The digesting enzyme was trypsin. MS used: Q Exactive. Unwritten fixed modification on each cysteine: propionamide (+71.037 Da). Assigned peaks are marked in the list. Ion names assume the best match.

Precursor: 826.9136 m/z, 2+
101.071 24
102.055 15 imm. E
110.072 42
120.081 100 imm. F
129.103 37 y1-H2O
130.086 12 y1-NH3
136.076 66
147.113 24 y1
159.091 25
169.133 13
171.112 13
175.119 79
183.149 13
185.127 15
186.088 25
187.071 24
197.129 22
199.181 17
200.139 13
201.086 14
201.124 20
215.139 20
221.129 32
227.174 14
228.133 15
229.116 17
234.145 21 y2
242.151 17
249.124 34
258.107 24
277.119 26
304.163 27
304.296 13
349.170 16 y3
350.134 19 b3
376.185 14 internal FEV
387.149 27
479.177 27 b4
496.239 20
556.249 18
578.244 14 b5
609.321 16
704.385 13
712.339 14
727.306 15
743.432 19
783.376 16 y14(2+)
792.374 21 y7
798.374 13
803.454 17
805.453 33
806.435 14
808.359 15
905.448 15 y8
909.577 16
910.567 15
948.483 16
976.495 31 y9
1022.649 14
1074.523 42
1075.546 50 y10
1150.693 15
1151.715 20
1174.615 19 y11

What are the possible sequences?
SDFEVVAINDLTDSK (fairly high)